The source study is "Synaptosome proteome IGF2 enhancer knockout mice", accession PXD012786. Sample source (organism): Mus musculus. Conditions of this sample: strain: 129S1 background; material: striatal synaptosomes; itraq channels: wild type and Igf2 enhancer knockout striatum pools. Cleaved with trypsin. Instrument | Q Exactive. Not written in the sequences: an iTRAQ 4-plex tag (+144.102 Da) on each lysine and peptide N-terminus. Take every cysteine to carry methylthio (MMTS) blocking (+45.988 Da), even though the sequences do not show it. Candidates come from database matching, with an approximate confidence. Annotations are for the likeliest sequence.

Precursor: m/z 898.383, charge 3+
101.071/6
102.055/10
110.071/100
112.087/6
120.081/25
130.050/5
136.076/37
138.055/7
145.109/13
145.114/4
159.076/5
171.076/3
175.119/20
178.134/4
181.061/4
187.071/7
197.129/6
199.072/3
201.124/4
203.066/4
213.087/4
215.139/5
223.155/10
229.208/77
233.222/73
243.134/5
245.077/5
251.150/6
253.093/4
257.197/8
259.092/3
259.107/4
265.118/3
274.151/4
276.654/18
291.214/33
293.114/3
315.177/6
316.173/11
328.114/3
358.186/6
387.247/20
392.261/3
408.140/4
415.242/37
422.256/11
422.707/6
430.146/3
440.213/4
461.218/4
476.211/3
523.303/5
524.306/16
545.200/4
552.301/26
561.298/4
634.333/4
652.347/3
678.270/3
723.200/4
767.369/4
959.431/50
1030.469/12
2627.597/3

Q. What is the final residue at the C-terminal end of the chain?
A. It is lysine (K).

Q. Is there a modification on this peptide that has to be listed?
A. None.

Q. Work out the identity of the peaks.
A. y1 291.214 | y2 422.256 | y3 523.303 | y4 652.347 | y5 767.369 | b3 316.173 | b4 415.242 | b5 552.301 | b5++ 276.654 | b6++ 358.186 | b7++ 422.707 | b8 959.431 | b9 1030.469 | y4-H2O 634.333 | a4 387.247 | a5 524.306 | int(DA-CO) 159.076 | int(DA) 187.071 | int(EL-CO) 215.139 | int(EL) 243.134 | int(ED) 245.077 | int(YE-CO) 265.118 | int(YE) 293.114 | int(YED) 408.140 | int(HYED) 545.200 | E immonium 102.055 | H immonium 110.071 | F immonium 120.081 | Y immonium 136.076 | cleaved tag 145.109

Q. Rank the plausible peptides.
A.
* GGGVHYEDACGELEFGDDETMK (secure)

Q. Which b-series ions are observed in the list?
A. b3, b4, b5, b6, b7, b8 and b9.

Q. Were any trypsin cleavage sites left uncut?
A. No missed sites.